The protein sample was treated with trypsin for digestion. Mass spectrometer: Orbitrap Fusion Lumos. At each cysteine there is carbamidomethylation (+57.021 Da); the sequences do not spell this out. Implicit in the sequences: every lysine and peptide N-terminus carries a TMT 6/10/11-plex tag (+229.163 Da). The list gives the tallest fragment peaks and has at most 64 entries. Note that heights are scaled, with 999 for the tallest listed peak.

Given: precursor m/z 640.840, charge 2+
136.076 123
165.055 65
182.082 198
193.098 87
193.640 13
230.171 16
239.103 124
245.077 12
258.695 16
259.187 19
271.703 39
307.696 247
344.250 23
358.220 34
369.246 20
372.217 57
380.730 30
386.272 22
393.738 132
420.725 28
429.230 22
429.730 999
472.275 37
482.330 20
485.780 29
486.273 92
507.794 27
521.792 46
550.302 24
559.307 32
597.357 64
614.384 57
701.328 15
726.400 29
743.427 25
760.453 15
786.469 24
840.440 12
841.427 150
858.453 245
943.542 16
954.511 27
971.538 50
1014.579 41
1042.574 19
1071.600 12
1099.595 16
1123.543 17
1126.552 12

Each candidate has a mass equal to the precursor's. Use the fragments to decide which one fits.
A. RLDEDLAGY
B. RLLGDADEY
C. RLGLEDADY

Candidate A. A count of matched b and y ions gives 14 for A, 5 for B and 4 for C.

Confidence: secure
Ions assigned:
429.730 → b5²⁺
858.453 → b5
182.082 → y1
841.427 → b5-NH3
239.103 → y2
136.076 → imm Y
486.273 → b6²⁺
597.357 → b3-NH3
372.217 → b4²⁺
614.384 → b3
971.538 → b6
521.792 → b7²⁺
1014.579 → a7
726.400 → b4-NH3
420.725 → b5-H2O²⁺
954.511 → b6-NH3
743.427 → b4
550.302 → b8²⁺
386.272 → b1
482.330 → b2-NH3
1042.574 → b7
1099.595 → b8
943.542 → a6
230.171 → whole tag
840.440 → b5-H2O
1071.600 → a8
245.077 → int(DE)